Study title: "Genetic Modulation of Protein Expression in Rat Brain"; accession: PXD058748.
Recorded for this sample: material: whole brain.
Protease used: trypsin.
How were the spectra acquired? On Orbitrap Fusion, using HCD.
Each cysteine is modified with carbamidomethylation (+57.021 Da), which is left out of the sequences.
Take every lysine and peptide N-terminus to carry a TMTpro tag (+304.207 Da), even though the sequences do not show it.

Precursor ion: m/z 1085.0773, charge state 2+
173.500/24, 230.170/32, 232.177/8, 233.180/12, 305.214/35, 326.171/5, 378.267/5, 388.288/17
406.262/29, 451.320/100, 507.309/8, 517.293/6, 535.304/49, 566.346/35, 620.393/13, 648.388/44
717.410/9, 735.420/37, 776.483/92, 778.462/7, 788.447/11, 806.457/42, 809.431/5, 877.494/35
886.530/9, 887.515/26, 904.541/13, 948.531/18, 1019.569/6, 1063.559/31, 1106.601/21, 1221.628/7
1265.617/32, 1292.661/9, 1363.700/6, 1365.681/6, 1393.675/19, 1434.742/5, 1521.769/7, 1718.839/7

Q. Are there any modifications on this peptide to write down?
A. No.

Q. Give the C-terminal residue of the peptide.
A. Lysine [K].

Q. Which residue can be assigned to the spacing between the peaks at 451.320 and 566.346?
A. Observed 115.026, residue mass 115.027, matched to aspartate (D).

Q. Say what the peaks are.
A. 451.32: y1, 566.35: y2, 776.48: y4, 904.54: y5, 1019.57: y6, 1106.60: y7, 1221.63: y8, 1292.66: y9, 1363.70: y10, 1434.74: y11, 1521.77: y12, 406.26: b1, 535.30: b2, 648.39: b3, 735.42: b4, 806.46: b5, 877.49: b6, 948.53: b7, 1063.56: b8, 1265.62: b10, 1393.68: b11, 1718.84: b14, 886.53: y5-H2O, 887.52: y5-NH3, 517.29: b2-H2O, 717.41: b4-H2O, 788.45: b5-H2O, 378.27: a1, 507.31: a2, 620.39: a3, 778.46: a5, 1365.68: a11, 326.17: internal-PLD, 305.21: cleaved tag

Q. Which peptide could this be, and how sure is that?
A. TELSAAADSDQPLDK, probability 99%

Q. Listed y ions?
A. y1, y2, y4, y5, y6, y7, y8, y9, y10, y11 and y12.